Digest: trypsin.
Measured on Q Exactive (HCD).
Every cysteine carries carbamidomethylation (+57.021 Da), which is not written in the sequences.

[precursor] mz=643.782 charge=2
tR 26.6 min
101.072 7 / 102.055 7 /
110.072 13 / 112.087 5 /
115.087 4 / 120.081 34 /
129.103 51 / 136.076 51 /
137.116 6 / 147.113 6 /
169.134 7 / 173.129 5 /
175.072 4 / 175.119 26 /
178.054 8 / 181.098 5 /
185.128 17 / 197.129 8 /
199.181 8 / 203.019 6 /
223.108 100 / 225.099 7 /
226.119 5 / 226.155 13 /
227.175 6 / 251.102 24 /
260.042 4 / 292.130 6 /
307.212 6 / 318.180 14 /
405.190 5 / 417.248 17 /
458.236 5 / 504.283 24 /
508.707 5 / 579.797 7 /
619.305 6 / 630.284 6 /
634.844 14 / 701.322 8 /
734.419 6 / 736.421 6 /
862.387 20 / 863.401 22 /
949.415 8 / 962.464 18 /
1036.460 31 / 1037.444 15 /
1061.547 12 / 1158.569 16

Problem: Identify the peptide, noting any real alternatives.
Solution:
  SYSSGGEDGYVR(+10) - confident, 99%

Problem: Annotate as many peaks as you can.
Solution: 102.055 = immonium E; 136.076 = immonium Y; 185.128 = y1; 223.108 = a2; 251.102 = b2; 504.283 = y4; 619.305 = y5; 862.387 = y8; 949.415 = y9; 1036.460 = y10

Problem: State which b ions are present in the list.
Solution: b2.

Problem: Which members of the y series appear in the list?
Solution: y1, y4, y5, y8, y9 and y10.

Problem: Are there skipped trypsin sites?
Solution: Zero missed sites.